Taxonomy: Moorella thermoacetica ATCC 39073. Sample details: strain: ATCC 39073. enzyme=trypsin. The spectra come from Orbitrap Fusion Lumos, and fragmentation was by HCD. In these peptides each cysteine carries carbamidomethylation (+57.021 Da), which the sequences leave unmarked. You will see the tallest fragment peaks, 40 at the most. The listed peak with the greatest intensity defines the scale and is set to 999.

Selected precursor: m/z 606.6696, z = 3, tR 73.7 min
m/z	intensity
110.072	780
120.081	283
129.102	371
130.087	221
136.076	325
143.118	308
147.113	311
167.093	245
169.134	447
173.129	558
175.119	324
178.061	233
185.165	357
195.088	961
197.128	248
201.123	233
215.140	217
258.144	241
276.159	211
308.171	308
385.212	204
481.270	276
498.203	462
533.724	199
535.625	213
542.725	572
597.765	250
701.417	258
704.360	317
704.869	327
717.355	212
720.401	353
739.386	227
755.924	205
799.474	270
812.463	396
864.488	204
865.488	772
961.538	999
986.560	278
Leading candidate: GHLAEVLHPYLQLAEK - very high
Calculated monoisotopic mass: 1816.9836 Da
Precursor mass error: +1.9 ppm
Bond coverage: 8 of 15
Observed mass: 1816.987 Da
Labelled peaks: {"110.072": "imm H", "129.102": "y1-H2O", "130.087": "y1-NH3", "136.076": "imm Y", "147.113": "y1", "167.093": "a2", "195.088": "b2", "258.144": "y2-H2O", "276.159": "y2", "308.171": "b3", "481.270": "y8²⁺", "701.417": "y6", "720.401": "b7", "755.924": "y13²⁺", "812.463": "y14²⁺", "864.488": "y7", "961.538": "y8"}